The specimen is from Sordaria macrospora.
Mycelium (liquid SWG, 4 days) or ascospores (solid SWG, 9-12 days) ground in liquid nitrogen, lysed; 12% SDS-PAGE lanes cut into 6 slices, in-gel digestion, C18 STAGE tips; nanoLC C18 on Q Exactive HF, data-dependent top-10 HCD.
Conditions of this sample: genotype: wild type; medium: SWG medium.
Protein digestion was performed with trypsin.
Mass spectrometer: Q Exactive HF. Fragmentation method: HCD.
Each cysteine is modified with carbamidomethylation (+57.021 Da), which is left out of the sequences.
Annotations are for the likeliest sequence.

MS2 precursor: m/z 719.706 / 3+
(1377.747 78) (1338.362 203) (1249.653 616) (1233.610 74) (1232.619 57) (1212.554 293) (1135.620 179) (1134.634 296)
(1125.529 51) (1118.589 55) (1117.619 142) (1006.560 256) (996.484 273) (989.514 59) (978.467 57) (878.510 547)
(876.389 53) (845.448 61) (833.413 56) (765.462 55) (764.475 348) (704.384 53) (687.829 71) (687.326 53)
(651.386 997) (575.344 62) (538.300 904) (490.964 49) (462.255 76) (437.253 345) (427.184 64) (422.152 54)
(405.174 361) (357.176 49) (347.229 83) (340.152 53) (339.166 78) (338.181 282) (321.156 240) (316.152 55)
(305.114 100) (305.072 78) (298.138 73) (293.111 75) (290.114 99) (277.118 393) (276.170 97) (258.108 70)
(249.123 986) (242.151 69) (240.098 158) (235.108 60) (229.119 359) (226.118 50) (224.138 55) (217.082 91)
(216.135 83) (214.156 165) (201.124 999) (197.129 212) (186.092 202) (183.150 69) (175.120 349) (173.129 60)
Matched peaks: y1 +R = 175.120; y2 +Y = 338.181; y3 +V = 437.253; y4 +T = 538.300; y5 +L = 651.386; y6 +L = 764.475; y7 +N = 878.510; y8 +Q = 1006.560; y9 +Q = 1134.634; y10 +D = 1249.653; y11 +K = 1377.747; b2 +FE = 277.118; b3 +Q = 405.174; y2-17 = 321.156; y9-17 = 1117.619; y10-17 = 1232.619; a2 = 249.123; internal-TV-28 = 173.129; internal-TV = 201.124; internal-QL-28 = 214.156; internal-LD = 229.119; internal-EQ-18 = 240.098; internal-QL = 242.151; internal-EQ = 258.108; internal-FK = 276.170; internal-QLD = 357.176
Plausible peptides: {"FEQLDFKDQQNLLTVYR": "99%"}
Share of listed intensity explained: 73%
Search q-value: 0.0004
Source protein: Importin N-terminal domain-containing protein (SMACR_05388, A0A8S8ZIZ8)
Protein's organism: Sordaria macrospora
Residues the ladder does not order: F1-E2, L4-F6